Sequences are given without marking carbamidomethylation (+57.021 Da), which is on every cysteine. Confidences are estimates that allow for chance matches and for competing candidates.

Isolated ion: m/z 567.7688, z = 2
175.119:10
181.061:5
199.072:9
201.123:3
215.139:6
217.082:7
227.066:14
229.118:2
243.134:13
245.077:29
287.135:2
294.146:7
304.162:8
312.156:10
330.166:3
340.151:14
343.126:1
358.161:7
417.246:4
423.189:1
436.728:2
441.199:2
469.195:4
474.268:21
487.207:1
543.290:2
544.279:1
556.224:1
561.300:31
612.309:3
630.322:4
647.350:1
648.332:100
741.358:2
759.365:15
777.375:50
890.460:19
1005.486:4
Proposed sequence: EDLESSGLQ[Deamidated]R (99%)
Monoisotopic mass: 1133.5200 Da
Matched intensity: 90%
Cleavages seen: 9 of 9
Source protein: Jupiter microtubule associated homolog 1 (JPT1, Q9UK76)
Residues: 75-84
Observed mass: 1133.523 Da
Order not fixed by the main ion series: none
Annotation: 175.119 y1; 201.123 internal-DL-CO; 215.139 internal-LE-CO; 217.082 a2; 227.066 b2-H2O; 229.118 internal-DL; 243.134 internal-LE; 245.077 b2; 287.135 y2-NH3; 304.162 y2; 330.166 a3; 340.151 b3-H2O; 358.161 b3; 417.246 y3; 436.728 y8-H2O(2+); 469.195 b4-H2O; 474.268 y4; 487.207 b4; 543.290 y5-H2O; 544.279 y5-NH3; 556.224 b5-H2O; 561.300 y5; 630.322 y6-H2O; 648.332 y6; 759.365 y7-H2O; 777.375 y7; 890.460 y8; 1005.486 y9

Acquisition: Source organism: Homo sapiens. The proteins underwent trypsin digestion. Fragmentation: HCD.